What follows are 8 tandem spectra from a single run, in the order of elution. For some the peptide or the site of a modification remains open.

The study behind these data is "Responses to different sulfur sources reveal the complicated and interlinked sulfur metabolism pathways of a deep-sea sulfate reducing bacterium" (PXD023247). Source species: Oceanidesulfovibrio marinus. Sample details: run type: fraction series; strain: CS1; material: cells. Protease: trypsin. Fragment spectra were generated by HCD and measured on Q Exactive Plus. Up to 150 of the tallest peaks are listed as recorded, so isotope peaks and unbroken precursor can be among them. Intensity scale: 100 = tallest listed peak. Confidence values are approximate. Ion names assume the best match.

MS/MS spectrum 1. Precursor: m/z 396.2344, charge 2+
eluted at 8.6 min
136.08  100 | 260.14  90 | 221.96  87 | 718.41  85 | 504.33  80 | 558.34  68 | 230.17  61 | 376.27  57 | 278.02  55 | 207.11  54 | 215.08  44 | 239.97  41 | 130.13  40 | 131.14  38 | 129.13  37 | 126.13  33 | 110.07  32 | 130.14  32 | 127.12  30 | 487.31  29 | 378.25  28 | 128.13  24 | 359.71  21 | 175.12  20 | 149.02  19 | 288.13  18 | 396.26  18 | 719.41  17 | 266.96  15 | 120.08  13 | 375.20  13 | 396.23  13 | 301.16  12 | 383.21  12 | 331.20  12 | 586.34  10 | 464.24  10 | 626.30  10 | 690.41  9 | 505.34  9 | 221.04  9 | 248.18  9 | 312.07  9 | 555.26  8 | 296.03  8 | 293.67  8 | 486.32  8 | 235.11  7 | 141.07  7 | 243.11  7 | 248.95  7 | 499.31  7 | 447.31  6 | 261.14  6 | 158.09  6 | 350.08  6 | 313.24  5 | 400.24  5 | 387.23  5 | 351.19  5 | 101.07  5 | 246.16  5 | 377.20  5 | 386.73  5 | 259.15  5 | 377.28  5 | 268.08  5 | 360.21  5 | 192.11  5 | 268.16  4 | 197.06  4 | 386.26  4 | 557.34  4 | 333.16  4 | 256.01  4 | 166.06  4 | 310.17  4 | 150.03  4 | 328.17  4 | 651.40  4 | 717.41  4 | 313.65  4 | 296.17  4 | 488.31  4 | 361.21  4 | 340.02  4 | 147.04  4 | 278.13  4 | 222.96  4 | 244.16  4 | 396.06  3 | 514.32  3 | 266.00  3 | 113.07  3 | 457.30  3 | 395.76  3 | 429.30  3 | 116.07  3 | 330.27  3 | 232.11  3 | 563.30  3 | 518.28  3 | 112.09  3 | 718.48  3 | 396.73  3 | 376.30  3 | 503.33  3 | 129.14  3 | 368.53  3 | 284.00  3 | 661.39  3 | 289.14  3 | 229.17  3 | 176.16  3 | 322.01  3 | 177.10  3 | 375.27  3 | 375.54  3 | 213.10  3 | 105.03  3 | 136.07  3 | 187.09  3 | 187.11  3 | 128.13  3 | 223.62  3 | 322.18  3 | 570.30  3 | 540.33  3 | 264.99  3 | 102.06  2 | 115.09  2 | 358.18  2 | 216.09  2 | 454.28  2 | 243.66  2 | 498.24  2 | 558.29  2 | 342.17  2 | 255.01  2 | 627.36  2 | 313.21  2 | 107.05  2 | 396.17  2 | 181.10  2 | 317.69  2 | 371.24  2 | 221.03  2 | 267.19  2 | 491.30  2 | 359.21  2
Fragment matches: none
Ranking: no confident match

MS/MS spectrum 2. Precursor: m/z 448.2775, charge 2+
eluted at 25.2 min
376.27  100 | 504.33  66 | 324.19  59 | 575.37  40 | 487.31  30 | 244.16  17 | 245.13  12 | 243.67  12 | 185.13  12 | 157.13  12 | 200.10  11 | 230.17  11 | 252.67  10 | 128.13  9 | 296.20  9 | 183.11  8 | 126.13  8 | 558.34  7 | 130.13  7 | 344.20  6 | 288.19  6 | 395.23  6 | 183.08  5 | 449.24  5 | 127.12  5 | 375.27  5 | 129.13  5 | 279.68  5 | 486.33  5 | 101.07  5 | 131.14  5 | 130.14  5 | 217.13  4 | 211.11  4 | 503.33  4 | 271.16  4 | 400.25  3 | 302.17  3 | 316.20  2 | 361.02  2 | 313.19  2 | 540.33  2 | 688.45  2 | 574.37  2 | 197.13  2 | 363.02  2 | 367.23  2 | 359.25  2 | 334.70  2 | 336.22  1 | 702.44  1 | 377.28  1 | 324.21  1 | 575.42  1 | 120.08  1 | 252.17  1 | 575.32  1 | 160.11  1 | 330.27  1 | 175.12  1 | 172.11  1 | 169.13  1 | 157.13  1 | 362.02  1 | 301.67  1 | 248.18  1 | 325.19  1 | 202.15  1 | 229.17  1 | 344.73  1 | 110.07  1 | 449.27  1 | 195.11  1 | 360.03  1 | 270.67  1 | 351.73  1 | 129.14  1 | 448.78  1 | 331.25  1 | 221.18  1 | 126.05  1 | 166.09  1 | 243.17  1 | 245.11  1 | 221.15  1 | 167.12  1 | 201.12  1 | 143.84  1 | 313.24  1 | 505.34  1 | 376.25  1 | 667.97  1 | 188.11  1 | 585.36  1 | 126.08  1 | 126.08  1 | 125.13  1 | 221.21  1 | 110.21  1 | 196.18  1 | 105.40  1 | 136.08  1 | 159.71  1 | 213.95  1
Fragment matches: none
Ranking: no confident match

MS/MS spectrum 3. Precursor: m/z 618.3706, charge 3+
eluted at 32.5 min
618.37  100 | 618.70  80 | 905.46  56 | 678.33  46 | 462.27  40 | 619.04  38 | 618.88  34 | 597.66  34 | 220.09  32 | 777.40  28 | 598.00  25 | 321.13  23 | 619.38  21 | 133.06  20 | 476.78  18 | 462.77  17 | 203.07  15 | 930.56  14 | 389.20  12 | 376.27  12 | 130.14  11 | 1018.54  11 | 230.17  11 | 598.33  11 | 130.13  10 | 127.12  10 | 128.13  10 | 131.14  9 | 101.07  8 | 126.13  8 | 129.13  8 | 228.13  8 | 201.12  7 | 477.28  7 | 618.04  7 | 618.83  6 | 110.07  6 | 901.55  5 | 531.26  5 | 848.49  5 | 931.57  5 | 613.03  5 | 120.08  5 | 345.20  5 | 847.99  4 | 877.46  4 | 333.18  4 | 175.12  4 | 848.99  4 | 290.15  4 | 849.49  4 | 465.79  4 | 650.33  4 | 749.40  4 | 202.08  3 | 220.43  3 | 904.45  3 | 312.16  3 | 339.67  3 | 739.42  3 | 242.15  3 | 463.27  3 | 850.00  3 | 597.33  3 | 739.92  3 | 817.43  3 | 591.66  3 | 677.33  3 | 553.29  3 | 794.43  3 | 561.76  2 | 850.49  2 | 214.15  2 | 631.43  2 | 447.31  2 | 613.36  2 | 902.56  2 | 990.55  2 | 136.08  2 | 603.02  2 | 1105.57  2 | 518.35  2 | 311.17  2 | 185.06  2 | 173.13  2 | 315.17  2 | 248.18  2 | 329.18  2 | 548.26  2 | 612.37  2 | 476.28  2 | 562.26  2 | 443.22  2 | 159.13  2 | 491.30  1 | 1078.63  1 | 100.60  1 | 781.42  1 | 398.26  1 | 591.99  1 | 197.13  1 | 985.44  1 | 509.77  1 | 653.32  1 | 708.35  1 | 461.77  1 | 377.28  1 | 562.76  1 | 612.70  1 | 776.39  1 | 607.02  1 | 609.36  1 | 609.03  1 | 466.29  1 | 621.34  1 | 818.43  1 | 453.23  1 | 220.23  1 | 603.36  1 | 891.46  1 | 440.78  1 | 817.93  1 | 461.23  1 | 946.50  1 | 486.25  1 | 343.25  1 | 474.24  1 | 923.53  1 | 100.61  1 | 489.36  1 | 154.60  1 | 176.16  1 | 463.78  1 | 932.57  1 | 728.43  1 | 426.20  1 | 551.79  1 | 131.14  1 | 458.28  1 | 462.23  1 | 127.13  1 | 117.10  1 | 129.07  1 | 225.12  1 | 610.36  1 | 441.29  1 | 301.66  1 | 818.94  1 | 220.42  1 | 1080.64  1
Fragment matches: none
Ranking: unidentified

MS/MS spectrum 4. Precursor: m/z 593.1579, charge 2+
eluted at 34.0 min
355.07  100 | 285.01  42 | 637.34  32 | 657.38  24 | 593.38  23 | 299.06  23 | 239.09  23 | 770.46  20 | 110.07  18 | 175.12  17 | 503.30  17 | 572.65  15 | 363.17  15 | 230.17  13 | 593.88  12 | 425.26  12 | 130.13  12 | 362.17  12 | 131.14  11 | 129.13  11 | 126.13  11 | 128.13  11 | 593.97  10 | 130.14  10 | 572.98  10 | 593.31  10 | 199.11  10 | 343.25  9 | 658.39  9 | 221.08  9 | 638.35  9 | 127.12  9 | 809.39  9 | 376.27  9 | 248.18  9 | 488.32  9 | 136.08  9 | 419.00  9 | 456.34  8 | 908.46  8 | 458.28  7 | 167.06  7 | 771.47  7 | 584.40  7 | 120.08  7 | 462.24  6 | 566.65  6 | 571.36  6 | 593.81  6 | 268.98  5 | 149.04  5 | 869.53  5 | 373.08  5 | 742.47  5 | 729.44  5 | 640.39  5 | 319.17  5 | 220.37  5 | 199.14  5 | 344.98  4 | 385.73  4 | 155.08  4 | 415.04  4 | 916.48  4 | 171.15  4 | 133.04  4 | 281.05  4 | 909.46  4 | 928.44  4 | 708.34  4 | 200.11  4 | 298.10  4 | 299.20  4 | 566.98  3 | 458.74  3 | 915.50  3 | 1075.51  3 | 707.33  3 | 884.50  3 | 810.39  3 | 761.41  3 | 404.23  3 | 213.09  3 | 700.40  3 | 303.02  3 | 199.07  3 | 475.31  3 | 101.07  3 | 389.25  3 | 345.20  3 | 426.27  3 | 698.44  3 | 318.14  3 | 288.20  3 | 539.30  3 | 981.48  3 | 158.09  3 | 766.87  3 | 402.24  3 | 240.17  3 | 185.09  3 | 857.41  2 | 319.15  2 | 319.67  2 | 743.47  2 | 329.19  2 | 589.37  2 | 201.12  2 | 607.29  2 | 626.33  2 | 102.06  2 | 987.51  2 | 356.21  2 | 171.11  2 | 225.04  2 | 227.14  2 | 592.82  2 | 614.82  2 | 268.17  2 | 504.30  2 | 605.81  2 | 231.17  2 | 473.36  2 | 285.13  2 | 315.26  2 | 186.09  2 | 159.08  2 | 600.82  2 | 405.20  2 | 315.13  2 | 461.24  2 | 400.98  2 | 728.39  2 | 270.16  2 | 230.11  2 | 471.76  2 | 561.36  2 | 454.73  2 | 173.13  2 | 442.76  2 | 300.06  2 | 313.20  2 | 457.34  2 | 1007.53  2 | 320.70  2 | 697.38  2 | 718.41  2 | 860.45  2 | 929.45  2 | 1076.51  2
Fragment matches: none
Ranking: unidentified

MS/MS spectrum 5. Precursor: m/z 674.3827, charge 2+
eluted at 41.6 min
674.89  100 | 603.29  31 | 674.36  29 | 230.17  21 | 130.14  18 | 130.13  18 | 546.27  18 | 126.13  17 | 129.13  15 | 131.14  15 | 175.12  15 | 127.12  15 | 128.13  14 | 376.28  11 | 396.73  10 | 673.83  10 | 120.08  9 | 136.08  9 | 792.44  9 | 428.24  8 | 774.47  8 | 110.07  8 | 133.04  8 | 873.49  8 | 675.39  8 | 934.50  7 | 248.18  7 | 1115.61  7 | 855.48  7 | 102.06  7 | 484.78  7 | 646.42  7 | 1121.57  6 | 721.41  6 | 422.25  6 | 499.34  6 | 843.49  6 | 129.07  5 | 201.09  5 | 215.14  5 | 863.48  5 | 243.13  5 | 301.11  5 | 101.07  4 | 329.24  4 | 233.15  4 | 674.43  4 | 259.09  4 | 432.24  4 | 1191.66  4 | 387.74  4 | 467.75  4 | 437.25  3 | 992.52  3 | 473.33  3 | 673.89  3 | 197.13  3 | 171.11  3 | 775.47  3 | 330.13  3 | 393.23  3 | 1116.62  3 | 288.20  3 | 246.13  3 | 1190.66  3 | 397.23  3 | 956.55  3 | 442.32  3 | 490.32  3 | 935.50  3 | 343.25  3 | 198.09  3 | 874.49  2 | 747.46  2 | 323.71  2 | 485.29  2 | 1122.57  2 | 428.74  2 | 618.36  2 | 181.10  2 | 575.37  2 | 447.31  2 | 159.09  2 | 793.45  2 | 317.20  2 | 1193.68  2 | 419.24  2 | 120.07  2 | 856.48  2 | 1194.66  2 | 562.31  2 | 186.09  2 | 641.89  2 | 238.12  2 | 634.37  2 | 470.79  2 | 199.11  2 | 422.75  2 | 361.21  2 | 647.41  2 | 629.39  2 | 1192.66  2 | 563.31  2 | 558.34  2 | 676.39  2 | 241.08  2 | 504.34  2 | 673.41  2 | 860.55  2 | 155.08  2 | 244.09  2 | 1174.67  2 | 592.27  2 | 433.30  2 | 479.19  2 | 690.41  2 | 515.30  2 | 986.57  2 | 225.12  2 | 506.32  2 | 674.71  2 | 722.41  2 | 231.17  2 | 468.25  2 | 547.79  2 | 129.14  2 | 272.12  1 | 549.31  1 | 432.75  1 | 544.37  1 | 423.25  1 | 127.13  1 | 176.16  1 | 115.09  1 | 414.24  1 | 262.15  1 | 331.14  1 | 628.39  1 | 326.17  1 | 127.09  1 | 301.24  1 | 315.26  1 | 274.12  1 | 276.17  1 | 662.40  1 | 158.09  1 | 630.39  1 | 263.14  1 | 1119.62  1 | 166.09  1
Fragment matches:
- 230.17: cleaved tag
- 130.14: tag reporter
- 130.13: tag reporter
- 126.13: tag reporter
- 129.13: tag reporter
- 131.14: tag reporter
- 127.12: tag reporter
- 128.13: tag reporter
- 873.49: b7+
- 1115.61: b9+
- 855.48: b7-H2O+
- 102.06: y1-H2O+
- 215.14: y2-H2O+
- 233.15: y2+
- 1116.62: b9+ isotope
- 343.25: b1+
- 874.49: b7+ isotope
- 618.36: b4+
- 120.07: y1+
- 856.48: b7-H2O+ isotope
- 986.57: b8+
- 231.17: cleaved tag isotope
- 129.14: tag reporter
- 127.13: tag reporter
- 315.26: a1+
Ranking:
#1 (tmt)-ISTSGPTIEIT [80%]

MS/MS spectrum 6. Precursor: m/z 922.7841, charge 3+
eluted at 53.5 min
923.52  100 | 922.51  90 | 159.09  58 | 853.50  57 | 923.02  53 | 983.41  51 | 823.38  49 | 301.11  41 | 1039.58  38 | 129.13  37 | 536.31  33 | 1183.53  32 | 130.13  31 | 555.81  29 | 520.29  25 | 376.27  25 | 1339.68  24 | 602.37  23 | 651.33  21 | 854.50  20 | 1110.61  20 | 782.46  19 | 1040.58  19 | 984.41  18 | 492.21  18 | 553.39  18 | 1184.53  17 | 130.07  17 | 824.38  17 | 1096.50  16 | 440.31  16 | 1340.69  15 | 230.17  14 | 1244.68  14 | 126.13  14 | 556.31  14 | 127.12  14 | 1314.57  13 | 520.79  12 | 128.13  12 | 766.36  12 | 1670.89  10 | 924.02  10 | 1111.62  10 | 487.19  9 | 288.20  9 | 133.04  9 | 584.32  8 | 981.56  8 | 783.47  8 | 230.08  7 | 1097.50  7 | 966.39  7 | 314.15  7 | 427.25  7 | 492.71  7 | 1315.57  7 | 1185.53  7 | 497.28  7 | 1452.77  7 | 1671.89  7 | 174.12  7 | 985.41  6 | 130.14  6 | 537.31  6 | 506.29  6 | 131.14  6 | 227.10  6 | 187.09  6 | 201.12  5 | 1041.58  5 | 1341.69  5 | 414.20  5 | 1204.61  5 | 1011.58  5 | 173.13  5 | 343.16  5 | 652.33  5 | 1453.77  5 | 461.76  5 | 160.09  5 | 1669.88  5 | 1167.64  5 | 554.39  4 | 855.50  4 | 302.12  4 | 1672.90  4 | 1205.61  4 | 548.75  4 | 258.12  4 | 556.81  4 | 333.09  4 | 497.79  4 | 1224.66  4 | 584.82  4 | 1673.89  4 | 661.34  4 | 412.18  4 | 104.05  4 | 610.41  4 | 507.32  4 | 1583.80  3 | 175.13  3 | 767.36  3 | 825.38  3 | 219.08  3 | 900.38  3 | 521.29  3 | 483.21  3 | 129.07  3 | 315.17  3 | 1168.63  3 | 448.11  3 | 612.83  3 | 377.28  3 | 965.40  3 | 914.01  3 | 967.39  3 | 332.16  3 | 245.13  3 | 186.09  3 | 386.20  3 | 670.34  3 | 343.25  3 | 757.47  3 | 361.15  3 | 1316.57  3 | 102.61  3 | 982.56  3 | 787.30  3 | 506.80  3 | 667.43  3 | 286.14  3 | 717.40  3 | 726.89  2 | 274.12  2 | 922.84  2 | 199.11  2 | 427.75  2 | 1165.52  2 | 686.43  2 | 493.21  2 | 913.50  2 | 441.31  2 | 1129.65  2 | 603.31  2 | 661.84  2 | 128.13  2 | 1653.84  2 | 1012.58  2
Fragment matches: none
Ranking: no peptide assigned
Some peaks fit a peptide that may have been co-isolated: (tmt)-ITELAC(cam)LVDPEK(tmt) [z=2] - y1+ 376.27, y3+ 602.37, b4+ 686.43, y4+ 717.40, b5+ 757.47, b8+ 1129.65, b9+ 1244.68

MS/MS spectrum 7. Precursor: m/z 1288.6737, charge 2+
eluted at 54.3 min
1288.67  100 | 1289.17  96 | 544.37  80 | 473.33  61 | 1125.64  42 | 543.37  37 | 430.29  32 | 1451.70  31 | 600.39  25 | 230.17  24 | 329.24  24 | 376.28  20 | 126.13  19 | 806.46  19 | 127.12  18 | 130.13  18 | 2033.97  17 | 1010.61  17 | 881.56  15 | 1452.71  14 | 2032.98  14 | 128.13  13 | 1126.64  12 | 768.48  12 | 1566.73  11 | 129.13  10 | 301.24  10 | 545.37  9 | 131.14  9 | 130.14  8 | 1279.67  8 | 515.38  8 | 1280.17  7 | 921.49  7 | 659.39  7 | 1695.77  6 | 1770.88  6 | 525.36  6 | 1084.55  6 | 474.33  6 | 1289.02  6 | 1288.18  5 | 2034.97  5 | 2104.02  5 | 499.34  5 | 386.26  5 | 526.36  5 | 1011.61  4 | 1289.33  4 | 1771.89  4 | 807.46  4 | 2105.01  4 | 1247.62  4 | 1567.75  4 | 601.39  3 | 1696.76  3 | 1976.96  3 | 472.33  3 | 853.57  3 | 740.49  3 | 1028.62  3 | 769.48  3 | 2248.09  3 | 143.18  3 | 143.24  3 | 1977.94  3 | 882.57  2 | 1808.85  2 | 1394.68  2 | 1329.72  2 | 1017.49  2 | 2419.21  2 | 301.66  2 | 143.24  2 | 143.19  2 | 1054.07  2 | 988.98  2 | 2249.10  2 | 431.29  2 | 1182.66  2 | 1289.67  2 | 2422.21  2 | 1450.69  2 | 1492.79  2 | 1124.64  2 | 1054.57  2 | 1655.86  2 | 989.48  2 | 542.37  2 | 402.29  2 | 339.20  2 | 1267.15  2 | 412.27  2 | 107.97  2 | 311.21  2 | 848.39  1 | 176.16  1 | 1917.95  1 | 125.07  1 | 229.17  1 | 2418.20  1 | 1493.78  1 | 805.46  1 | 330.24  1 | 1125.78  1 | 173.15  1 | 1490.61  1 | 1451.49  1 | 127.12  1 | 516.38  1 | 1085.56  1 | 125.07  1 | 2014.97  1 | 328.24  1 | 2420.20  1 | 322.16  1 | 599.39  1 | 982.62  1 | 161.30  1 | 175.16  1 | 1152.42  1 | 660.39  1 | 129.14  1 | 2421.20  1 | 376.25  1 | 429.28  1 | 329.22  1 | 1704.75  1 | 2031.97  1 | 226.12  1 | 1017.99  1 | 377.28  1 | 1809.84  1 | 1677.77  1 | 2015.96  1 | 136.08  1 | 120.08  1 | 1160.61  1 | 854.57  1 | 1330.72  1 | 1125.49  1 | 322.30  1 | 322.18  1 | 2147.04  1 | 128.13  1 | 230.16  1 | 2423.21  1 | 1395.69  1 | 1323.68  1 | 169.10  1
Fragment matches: none
Ranking: no reliable match

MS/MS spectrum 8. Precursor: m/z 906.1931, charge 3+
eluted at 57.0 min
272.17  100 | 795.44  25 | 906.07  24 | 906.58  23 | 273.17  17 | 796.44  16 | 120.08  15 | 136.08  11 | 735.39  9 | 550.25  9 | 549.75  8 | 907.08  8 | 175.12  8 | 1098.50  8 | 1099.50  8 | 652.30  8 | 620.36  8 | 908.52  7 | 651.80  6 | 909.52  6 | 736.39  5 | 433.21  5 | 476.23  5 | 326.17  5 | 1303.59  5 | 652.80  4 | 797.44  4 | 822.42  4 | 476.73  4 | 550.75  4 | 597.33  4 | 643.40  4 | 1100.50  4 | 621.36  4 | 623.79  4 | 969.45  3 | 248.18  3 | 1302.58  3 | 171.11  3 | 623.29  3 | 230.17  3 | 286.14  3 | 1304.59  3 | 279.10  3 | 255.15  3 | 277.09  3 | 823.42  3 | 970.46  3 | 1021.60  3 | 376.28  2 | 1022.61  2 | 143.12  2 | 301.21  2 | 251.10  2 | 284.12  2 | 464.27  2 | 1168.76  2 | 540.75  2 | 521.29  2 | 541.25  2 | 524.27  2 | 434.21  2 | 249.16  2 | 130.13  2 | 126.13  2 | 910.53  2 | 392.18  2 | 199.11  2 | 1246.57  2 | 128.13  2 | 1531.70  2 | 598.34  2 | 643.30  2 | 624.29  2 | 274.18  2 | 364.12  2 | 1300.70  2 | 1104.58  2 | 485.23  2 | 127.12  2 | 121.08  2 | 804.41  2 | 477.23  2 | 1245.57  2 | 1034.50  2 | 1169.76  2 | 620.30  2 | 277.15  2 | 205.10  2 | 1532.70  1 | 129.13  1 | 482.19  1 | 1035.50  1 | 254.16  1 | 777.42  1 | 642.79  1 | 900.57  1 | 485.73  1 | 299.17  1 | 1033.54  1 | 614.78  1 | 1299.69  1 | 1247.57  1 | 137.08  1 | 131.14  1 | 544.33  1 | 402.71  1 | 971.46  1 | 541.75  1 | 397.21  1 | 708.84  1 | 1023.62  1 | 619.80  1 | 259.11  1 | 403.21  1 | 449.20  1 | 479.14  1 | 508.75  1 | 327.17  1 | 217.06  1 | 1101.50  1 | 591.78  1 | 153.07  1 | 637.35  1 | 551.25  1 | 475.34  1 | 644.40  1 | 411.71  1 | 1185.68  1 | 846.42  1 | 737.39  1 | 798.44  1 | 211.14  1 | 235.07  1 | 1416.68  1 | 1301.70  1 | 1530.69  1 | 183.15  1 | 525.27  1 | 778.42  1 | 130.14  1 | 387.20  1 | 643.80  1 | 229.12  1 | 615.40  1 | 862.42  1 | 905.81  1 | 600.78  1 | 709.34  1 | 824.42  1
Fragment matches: none
Ranking: no reliable match